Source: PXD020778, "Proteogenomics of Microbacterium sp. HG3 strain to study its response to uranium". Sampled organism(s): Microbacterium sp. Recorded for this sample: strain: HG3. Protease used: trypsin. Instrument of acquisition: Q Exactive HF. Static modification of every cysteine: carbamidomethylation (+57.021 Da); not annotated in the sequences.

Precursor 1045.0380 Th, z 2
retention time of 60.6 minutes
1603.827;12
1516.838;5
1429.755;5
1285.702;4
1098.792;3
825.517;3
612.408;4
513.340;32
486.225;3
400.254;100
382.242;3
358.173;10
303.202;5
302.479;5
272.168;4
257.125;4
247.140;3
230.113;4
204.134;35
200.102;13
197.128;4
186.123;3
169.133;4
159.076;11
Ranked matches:
1) SAAQQSSGSGQQFNVVLPVGK (confident)
PTMs: none; Chemical formula: C89H145N27O31; Calculated mass: 2088.0600 Da; Precursor error: +0.7 ppm; Observed mass: 2088.061 Da
Peak annotations:
204.13 y2
303.20 y3
400.25 y4
513.34 y5
612.41 y6
825.52 y8
1285.70 y12
1429.76 y14
1603.83 y16
159.08 b2
230.11 b3
358.17 b4
486.23 b5
186.12 y2-H2O
382.24 y4-H2O
169.13 PV-CO internal
197.13 PV internal
200.10 AQ internal
257.13 QQ internal